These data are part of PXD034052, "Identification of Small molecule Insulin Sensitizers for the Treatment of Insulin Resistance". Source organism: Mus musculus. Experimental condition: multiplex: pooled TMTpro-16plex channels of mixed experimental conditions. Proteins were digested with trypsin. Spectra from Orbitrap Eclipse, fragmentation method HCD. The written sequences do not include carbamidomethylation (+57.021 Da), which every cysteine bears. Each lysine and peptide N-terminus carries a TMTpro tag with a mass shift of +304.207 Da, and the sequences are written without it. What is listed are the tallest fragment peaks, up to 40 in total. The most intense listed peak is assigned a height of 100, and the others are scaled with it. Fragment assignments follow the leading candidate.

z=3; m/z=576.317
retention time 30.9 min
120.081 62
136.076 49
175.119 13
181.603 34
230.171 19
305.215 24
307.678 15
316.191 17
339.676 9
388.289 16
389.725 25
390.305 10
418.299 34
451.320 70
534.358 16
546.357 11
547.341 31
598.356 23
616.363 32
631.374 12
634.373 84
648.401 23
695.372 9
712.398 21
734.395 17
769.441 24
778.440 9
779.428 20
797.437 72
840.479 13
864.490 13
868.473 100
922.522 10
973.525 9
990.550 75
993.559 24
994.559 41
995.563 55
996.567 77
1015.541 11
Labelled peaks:
- 868.473: b5
- 634.373: b3
- 797.437: b4
- 451.320: y1
- 120.081: F immonium
- 136.076: Y immonium
- 418.299: b1
- 616.363: b3-H2O
- 547.341: b2
- 769.441: a4
- 305.215: whole tag
- 598.356: y2
- 648.401: y3-CH4SO
- 712.398: y3
- 779.428: b4-H2O
- 534.358: y2-CH4SO
- 840.479: a5
- 1015.541: b6
- 390.305: a1
- 695.372: y3-NH3
Candidates, best first:
#1 LESYAFNM[Oxidation]K (near certain)
Formula: C66[13C]14H125N13[15N]4O22S